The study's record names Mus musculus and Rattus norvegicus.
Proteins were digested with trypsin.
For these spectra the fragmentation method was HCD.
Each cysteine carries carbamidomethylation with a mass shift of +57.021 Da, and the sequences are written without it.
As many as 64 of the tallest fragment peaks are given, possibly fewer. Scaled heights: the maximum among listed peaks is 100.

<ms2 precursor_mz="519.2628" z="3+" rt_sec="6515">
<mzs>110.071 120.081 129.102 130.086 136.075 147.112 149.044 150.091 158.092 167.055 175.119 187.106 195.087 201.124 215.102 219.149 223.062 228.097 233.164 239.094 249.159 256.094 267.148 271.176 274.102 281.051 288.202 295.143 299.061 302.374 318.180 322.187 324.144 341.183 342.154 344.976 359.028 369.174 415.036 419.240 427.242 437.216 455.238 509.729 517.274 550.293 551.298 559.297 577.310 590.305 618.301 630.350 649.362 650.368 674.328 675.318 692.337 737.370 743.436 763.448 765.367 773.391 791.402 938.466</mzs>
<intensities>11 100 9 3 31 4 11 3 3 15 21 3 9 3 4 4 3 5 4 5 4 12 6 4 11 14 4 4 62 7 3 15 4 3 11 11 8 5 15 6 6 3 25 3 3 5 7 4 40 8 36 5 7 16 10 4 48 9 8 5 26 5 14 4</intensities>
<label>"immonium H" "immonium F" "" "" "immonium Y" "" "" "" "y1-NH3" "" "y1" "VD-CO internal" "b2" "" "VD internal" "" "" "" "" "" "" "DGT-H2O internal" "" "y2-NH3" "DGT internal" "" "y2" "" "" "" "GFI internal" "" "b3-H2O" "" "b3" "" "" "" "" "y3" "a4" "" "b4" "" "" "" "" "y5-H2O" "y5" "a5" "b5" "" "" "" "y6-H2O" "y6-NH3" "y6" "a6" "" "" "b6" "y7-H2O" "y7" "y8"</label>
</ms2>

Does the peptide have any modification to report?
Nope.

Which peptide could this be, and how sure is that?
* HGFIYFVDGTMIR: 99%

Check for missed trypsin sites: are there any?
No.

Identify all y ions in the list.
y1, y2, y3, y5, y6, y7 and y8.

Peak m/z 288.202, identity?
Peak m/z 288.202 -> y2: the last 2 residues (IR), charge 1+.

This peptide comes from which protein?
Teneurin-1 (Tenm1, Q9WTS4, Mus musculus), residues 1322 to 1334; number of other genes with the same peptide: 1.